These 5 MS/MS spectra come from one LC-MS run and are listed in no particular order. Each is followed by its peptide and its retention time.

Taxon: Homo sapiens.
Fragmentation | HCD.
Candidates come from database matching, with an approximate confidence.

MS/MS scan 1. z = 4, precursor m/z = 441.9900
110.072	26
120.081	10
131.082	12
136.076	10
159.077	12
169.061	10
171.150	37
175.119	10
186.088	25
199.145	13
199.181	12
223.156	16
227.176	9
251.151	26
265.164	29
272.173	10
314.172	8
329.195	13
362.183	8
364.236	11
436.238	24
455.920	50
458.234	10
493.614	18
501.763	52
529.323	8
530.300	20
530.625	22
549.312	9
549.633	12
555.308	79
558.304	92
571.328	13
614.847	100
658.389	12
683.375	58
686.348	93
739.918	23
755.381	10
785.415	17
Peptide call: TGQLHLLMVNETRPR (prob. 90%)
Fragment ions: imm H at 110.072, a2 at 131.082, b2 at 159.077, y1 at 175.119, int(GQ) at 186.088, int(LL-CO) at 199.181, int(LH-CO) at 223.156, int(LL) at 227.176, int(LH) at 251.151, y4(2+) at 265.164, y2 at 272.173, int(LHL) at 364.236, y7(2+) at 436.238, y11(3+) at 455.920, y12(3+) at 493.614, y8(2+) at 501.763, y4 at 529.323, y14(3+) at 555.308, y9(2+) at 558.304, y10(2+) at 614.847, y11(2+) at 683.375, y12(2+) at 739.918, y6-NH3 at 755.381
RT (min): 40.9

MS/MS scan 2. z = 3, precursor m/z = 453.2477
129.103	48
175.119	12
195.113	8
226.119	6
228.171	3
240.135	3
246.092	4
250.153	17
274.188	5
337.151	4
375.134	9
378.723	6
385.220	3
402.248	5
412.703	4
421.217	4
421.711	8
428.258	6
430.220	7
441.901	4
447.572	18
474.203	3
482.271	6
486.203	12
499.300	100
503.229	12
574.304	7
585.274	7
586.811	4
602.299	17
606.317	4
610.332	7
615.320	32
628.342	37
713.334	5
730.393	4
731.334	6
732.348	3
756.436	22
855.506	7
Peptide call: KGGMEVKEPQVR (prob. 99%)
Fragment ions: y1 at 175.119, b3-NH3 at 226.119, int(VK) at 228.171, int(GGM) at 246.092, y4(2+) at 250.153, y2 at 274.188, int(GGME) at 375.134, y6(2+) at 378.723, y3-NH3 at 385.220, y3 at 402.248, b8-H2O(2+) at 421.217, b8-NH3(2+) at 421.711, y7(2+) at 428.258, b8(2+) at 430.220, precursor-NH3(3+) at 447.572, y4-NH3 at 482.271, b5-NH3 at 486.203, y4 at 499.300, b5 at 503.229, a6 at 574.304, b6-NH3 at 585.274, y10(2+) at 586.811, b6 at 602.299, y11-H2O(2+) at 606.317, y5-H2O at 610.332, y11(2+) at 615.320, y5 at 628.342, b7 at 730.393, y6 at 756.436, y7 at 855.506
RT (min): 28.0

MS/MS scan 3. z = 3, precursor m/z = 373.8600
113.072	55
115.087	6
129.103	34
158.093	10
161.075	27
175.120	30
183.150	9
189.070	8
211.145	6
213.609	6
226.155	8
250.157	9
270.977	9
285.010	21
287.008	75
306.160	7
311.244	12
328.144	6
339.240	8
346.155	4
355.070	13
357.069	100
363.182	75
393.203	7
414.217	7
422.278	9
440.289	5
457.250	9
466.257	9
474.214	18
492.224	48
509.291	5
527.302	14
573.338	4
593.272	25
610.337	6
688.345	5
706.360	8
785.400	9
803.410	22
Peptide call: GMKPLTEGMR (prob. 99%)
Fragment ions: y1-NH3 at 158.093, a2 at 161.075, y1 at 175.120, int(PL-CO) at 183.150, b2 at 189.070, int(PL) at 211.145, int(KP) at 226.155, y2 at 306.160, int(KPL) at 339.240, y3-NH3 at 346.155, y3 at 363.182, y7-H2O(2+) at 393.203, b4 at 414.217, int(KPLT) at 440.289, y8-H2O(2+) at 457.250, y8(2+) at 466.257, y4-H2O at 474.214, y4 at 492.224, b5-H2O at 509.291, b5 at 527.302, y5 at 593.272, b6-H2O at 610.337, y6-H2O at 688.345, y6 at 706.360, y7-H2O at 785.400, y7 at 803.410
RT (min): 31.2

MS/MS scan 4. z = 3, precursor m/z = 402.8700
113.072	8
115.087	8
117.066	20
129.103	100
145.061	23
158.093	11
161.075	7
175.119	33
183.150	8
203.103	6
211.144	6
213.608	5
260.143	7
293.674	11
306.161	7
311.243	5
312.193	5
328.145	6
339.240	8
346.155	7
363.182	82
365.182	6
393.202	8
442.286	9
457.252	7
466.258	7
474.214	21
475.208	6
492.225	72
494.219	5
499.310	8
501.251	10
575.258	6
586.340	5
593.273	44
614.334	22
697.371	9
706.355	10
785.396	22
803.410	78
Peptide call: SGMKPLTEGMR (prob. 99%)
Fragment ions: a2 at 117.066, b2 at 145.061, y1-NH3 at 158.093, y1 at 175.119, int(PL-CO) at 183.150, int(PL) at 211.144, int(MK) at 260.143, y2 at 306.161, int(PLT) at 312.193, int(KPL) at 339.240, y3-NH3 at 346.155, y3 at 363.182, y7-H2O(2+) at 393.202, y8-H2O(2+) at 457.252, y8(2+) at 466.258, y4-H2O at 474.214, y4 at 492.225, b5 at 501.251, y5-H2O at 575.258, a6 at 586.340, y5 at 593.273, b6 at 614.334, b7-H2O at 697.371, y6 at 706.355, y7-H2O at 785.396, y7 at 803.410
RT (min): 32.6

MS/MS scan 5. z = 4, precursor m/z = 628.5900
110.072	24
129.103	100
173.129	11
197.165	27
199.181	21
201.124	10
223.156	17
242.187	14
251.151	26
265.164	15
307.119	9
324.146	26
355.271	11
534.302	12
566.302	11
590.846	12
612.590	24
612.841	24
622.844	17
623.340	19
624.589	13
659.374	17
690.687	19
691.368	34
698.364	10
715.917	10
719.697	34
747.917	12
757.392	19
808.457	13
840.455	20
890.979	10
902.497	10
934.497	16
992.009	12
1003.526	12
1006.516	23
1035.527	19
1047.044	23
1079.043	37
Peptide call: KIISSDSTGQLHLLM[Oxidation]VNETRPR (prob. 99%)
Fragment ions: imm H at 110.072, int(IS-CO) at 173.129, int(IS) at 201.124, int(LH-CO) at 223.156, b2 at 242.187, int(LH) at 251.151, y4(2+) at 265.164, b3 at 355.271, y9-CH4SO(2+) at 534.302, y9(2+) at 566.302, y10-CH4SO(2+) at 590.846, precursor-CH4SO(4+) at 612.590, precursor-CH4SO(4+) isotope at 612.841, y10(2+) at 622.844, y10(2+) isotope at 623.340, y11-CH4SO(2+) at 659.374, y18(3+) at 690.687, y11(2+) at 691.368, y12-CH4SO(2+) at 715.917, y19(3+) at 719.697, y12(2+) at 747.917, y20(3+) at 757.392, y14-CH4SO(2+) at 808.457, y14(2+) at 840.455, y15(2+) at 890.979, y16-CH4SO(2+) at 902.497, y16(2+) at 934.497, b18(2+) at 992.009, y18-CH4SO(2+) at 1003.526, y18(2+) at 1035.527, y19-CH4SO(2+) at 1047.044, y19(2+) at 1079.043
RT (min): 40.6